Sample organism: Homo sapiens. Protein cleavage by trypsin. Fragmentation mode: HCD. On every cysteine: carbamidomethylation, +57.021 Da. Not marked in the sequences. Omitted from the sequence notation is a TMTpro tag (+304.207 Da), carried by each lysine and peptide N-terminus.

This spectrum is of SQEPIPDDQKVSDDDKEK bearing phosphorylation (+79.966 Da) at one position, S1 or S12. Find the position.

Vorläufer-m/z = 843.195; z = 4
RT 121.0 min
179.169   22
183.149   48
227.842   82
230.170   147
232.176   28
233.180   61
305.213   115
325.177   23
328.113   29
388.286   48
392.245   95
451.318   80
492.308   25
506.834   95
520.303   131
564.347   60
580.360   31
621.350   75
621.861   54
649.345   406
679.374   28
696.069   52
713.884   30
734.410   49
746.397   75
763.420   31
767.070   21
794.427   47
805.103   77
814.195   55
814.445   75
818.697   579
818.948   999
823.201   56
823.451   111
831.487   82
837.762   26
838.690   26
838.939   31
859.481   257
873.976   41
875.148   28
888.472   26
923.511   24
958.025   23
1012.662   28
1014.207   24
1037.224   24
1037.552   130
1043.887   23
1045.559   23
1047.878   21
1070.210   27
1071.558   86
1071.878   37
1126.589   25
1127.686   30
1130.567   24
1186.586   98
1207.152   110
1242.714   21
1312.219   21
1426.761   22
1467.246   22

The modification must be on S12, not on S1, to fit b2 at 520.303, b3 at 649.345 and b5 at 859.481. The peptide is SQEPIPDDQKVS[+79.9663]DDDKEK, with the modification on S12.

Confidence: 99%
Peak annotations: parent-H3PO4^4+i 818.948 | parent-H3PO4^4 818.697 | b3 649.345 | b5 859.481 | b2 520.303 | cleaved tag 305.213 | y13-H3PO4^2 1207.152 | b8 1186.586 | y3^2 506.834 | b1 392.245 | b7 1071.558 | a5 831.487 | y1 451.318 | b4 746.397 | a3 621.350 | y4^2 564.347 | y5^2 621.861 | b10^2 873.976 | y8-H3PO4^2 763.420 | y2 580.360 | parent-NH3^4 838.939 | y4 1127.686 | y7-H3PO4^2 713.884 | int(PDD) 328.113 | y6^2 679.374 | y3 1012.662 | int(PDDQK) 888.472 | parent-H2O^4 838.690 | y13^3 837.762 | a2 492.308 | b11^2 923.511 | b15-H3PO4^2 1130.567 | b12-H3PO4^2 958.025 | y7-H3PO4 1426.761 | y11^3 767.070 | y5 1242.714 | y15-H3PO4^2 1312.219